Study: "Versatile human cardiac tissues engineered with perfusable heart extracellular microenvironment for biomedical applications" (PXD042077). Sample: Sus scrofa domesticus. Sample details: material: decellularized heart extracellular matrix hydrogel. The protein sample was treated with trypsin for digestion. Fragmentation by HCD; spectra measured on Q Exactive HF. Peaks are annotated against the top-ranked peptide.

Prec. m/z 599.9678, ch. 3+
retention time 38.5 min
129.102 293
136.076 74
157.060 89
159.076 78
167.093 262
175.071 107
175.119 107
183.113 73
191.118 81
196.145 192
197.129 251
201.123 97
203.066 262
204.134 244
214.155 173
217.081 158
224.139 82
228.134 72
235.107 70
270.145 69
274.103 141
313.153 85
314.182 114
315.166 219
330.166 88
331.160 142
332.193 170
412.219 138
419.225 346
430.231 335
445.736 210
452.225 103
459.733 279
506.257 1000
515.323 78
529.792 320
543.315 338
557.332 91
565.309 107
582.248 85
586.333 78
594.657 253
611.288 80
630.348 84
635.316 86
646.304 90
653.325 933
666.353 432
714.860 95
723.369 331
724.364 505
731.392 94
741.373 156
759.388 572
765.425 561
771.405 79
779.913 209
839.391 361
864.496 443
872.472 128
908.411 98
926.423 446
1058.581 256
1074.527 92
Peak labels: 129.102 is y1-H2O | 175.071 is a2 | 183.113 is internal IS-H2O | 201.123 is internal IS | 203.066 is b2 | 204.134 is y2 | 217.081 is internal SE | 235.107 is internal FS | 274.103 is internal SDA | 313.153 is b3-H2O | 314.182 is y3-H2O | 315.166 is y3-NH3 | 330.166 is internal ISE | 331.160 is b3 | 332.193 is y3 | 412.219 is b4-H2O | 419.225 is y4 | 430.231 is b4 | 506.257 is y5 | 515.323 is a5 | 543.315 is b5 | 630.348 is b6 | 635.316 is y6-H2O | 653.325 is y6 | 724.364 is y7 | 731.392 is a7 | 741.373 is b7-H2O | 759.388 is b7 | 839.391 is y8 | 872.472 is b8 | 908.411 is y9-H2O | 926.423 is y9 | 1074.527 is b10
Ranked matches:
  SDKVISELSDAFSSQGK - 99%
Formula: C76H124N20O30; Calculated monoisotopic mass: 1796.8792 Da; Explained intensity: 59%; Cleavages seen: 14 of 16; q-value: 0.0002; Precursor neutral mass: 1796.882 Da; Order taken from the database: S1-D2, G16-K17